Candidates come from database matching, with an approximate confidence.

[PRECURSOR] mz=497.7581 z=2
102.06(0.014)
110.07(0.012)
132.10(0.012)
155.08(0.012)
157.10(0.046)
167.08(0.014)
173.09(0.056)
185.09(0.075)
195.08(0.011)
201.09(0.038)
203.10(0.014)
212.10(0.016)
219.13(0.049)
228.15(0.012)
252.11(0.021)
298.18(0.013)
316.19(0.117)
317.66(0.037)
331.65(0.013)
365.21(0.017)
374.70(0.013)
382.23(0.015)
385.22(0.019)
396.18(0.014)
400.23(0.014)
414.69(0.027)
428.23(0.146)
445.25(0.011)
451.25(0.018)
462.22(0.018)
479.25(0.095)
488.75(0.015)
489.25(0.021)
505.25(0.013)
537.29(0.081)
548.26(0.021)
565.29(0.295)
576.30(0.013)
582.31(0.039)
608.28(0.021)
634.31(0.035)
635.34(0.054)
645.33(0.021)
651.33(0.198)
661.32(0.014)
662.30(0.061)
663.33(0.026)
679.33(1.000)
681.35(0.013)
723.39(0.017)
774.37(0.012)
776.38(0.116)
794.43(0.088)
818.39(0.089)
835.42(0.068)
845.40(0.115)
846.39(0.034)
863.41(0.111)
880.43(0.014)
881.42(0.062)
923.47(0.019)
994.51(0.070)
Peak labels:
132.10 → y1
219.13 → y2
316.19 → y3
723.39 → y6
794.43 → y7
923.47 → y8
201.09 → b2
428.23 → b4
565.29 → b5
679.33 → b6
776.38 → b7
863.41 → b8
298.18 → y3-H2O
548.26 → b5-NH3
661.32 → b6-H2O
662.30 → b6-NH3
331.65 → b6-NH3 2+
845.40 → b8-H2O
846.39 → b8-NH3
173.09 → a2
400.23 → a4
537.29 → a5
651.33 → a6
835.42 → a8
488.75 → precursor-H2O 2+
489.25 → precursor-NH3 2+
994.51 → precursor
157.10 → int PS-CO
167.08 → int PS-H2O
185.09 → int PS
212.10 → int NP
228.15 → int AR
252.11 → int HN
365.21 → int ARH
479.25 → int ARHN
102.06 → imm E
110.07 → imm H
Possible sequences:
1) AEARHNPSI - 0.99
Mods: none
Calculated monoisotopic mass: 993.4992 Da
Bonds covered: 8 of 8
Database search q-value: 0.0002
Organism: Homo sapiens
Measured neutral mass: 993.502 Da
Residues whose order the peaks leave open: none

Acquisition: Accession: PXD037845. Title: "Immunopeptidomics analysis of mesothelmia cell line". Sampled organism(s): Homo sapiens. Protease treatment was omitted before the peptides were measured. Instrument = Orbitrap Fusion.